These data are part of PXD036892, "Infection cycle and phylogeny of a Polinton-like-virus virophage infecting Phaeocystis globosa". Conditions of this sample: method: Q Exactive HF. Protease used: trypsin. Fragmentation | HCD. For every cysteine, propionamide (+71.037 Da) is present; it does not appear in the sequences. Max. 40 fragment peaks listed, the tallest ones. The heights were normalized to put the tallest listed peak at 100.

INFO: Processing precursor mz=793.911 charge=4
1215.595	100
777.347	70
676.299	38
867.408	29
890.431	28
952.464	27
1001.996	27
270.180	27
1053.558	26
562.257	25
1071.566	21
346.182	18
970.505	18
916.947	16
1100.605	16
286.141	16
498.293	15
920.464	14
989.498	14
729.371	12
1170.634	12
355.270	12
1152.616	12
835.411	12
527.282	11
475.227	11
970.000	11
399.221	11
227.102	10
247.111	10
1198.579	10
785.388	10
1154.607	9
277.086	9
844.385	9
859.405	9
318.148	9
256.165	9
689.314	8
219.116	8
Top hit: VIGIDLGTTNSVVAVM[Oxidation]EGGKPEVITNSEGNR
Match probability: 99%
Mods: oxidation on M16
Monoisotopic mass: 3171.6082 Da
Share of listed intensity explained: 86%
Annotated peaks: internal-VM[Oxidation]-CO (219.116); internal-PE (227.102); internal-VM[Oxidation] (247.111); b3 (270.180); internal-M[Oxidation]E (277.086); internal-GID (286.141); internal-AVM[Oxidation] (318.148); y3 (346.182); internal-IGID (399.221); y4 (475.227); b5 (498.293); y5 (562.257); y6 (676.299); y14(2+) (729.371); y7 (777.347); y16-CH4SO(2+) (835.411); y16(2+) (867.408); y8 (890.431); y17(2+) (916.947); y18-CH4SO(2+) (920.464); y18(2+) (952.464); y19-CH4SO(2+) (970.000); b20-H2O(2+) (970.505); y9 (989.498); y19(2+) (1001.996); b11-H2O (1053.558); b11 (1071.566); b12-H2O (1152.616); b12 (1170.634); y11 (1215.595)